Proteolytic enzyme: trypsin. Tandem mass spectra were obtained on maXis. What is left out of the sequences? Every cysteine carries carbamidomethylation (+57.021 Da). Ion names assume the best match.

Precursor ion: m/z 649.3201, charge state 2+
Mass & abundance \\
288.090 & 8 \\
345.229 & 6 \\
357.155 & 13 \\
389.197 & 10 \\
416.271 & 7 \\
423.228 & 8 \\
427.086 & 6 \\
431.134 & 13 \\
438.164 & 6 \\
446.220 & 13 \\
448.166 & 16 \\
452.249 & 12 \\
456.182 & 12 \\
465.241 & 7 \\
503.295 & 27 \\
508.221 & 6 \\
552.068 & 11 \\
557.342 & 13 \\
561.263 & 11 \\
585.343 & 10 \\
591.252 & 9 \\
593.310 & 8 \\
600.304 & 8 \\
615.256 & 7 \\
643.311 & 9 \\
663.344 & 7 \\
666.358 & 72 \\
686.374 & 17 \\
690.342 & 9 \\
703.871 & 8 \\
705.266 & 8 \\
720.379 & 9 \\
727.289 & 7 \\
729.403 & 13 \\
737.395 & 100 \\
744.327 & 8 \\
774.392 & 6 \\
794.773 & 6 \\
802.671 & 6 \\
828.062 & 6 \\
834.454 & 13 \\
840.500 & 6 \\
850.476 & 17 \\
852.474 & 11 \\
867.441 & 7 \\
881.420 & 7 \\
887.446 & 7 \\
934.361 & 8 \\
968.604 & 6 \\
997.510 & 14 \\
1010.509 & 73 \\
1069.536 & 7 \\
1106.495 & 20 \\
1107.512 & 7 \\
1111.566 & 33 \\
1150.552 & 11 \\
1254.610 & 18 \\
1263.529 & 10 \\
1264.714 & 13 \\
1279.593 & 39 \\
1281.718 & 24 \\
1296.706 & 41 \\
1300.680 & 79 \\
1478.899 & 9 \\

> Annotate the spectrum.
503.30: y4 | 666.36: y5 +Y | 737.40: y6 +A | 850.48: y7 +I | 1010.51: y8 +C | 1111.57: y9 +T | 448.17: b3 +WTC | 1106.50: b9-17 | 508.22: CIAY internal

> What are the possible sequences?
{"WTCIAYSQLR": "99%"}